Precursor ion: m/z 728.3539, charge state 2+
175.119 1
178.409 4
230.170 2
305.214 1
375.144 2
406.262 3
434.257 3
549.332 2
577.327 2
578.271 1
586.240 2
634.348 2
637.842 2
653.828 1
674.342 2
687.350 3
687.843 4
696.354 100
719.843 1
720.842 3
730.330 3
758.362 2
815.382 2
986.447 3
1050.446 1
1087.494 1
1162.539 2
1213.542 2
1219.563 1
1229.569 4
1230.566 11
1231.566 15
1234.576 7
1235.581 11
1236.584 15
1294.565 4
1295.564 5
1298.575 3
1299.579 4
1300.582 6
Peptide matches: {"[+304.2071]-TGNGPM[+15.9949]SVC[+57.0215]GR": 0.90}
Calculated monoisotopic mass: 1454.6931 Da
Intensity explained: 51%
Protein: Double-stranded RNA-binding protein Staufen homolog 1 (STAU1, O95793)
Protein's organism: Homo sapiens
Annotated peaks: [(175.119, "y1"), (305.214, "whole tag"), (375.144, "y3-NH3"), (406.262, "b1"), (549.332, "a3"), (577.327, "b3"), (578.271, "y5"), (634.348, "b4"), (696.354, "p-CH4SO^2"), (719.843, "p-NH3^2"), (758.362, "y7-CH4SO"), (815.382, "y8-CH4SO"), (986.447, "y10-CH4SO"), (1050.446, "y10")]

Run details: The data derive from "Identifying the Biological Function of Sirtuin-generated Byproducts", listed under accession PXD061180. Sample organism: Homo sapiens. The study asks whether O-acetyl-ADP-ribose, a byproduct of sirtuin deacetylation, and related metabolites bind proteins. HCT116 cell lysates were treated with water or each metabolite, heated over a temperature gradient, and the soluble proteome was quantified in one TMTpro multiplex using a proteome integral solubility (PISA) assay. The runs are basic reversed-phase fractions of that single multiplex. Experimental condition: strain: HCT116; material: cell lysate; extract: soluble fraction after 48-58 °C heat gradient; multiplexed treatments: water control, O-acetyl-ADP-ribose, ADP-ribose, nicotinamide, NAD, AMP (1 mM each). Digestion of the proteins employed trypsin. Acquired on Orbitrap Fusion Lumos with HCD.